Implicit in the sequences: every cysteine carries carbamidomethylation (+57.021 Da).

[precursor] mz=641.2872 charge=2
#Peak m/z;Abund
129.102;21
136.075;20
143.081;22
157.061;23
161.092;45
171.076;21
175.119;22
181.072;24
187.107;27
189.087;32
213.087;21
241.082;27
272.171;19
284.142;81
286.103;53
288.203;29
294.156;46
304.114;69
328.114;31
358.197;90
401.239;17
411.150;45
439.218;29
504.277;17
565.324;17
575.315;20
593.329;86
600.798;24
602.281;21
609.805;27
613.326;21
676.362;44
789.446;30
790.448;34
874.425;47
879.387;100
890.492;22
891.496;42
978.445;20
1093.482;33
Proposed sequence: TSDVGGYYYEK (confident)
Calculated mass: 1280.5561 Da; Source protein: Microtubule-associated protein 1B (MAP1B, P46821); Protein positions: 1898-1908; Organism: Homo sapiens; Neutral mass: 1280.560 Da; Order not shown by the fragments: T1-S2, G5-Y7, Y9-K11
Peak assignments: 879.387 [y7] | 304.114 [b3] | 286.103 [b3-H2O] | 161.092 [a2] | 1093.482 [y9] | 189.087 [b2] | 439.218 [y3] | 171.076 [b2-H2O] | 129.102 [y1-H2O] | 602.281 [y4] | 136.075 [imm Y]

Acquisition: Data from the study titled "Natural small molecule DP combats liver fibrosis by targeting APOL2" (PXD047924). The sample was sourced from Homo sapiens. Sample conditions: strain: LX-2; material: hepatic stellate cells (live-cell labeling); comparison: 10 µM DP-PT probe versus no-probe control. Protease: trypsin. Spectra from Q Exactive, fragmentation method HCD.